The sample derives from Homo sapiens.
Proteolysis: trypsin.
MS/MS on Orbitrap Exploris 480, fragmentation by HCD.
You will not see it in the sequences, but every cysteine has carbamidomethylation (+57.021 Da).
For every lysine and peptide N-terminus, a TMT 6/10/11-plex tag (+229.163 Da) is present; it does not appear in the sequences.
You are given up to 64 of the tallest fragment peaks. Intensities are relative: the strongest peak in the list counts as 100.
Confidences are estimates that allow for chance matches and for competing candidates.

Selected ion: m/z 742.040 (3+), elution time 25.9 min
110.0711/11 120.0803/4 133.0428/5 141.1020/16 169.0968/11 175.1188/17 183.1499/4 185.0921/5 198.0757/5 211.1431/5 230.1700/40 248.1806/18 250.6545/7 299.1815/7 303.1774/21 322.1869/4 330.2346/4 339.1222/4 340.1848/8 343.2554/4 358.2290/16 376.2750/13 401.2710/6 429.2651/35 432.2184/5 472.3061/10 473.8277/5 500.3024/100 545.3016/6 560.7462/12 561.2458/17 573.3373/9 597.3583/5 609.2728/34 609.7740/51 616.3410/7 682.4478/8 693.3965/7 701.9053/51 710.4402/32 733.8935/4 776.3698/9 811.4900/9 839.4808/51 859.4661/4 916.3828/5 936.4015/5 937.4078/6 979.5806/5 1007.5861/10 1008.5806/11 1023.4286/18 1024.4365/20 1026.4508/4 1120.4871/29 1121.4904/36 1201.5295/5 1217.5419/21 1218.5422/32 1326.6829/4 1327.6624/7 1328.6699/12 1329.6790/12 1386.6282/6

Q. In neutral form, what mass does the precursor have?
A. Evaluating 3 × (m/z − 1.00728) gives 2223.098 Da.

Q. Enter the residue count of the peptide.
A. It contains 18 residues.

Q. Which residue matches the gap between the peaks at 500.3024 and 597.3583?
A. The gap is 97.0559, which matches proline (P), residue mass 97.0528.

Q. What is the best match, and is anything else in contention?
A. QAAPLEPAPPSCCALEQR (very high, 99%)

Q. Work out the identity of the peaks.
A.
mz,ion
133.0428,imm C(cam)
141.1020,internal-AP-CO
169.0968,internal-AP
175.1188,y1
183.1499,internal-PL-CO
185.0921,internal-PS
211.1431,internal-PL
230.1700,intact tag
303.1774,y2
330.2346,a1
340.1848,internal-PLE
358.2290,b1
401.2710,a2
429.2651,b2
432.2184,y3
472.3061,a3
500.3024,b3
545.3016,y4
560.7462,y9²⁺
597.3583,b4
609.2728,y10²⁺
616.3410,y5
682.4478,a5
710.4402,b5
776.3698,y6
811.4900,a6
839.4808,b6
936.4015,y7
937.4078,y7 iso1
1023.4286,y8
1024.4365,y8 iso1
1120.4871,y9
1121.4904,y9 iso1
1217.5419,y10

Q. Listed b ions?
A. b1, b2, b3, b4, b5 and b6.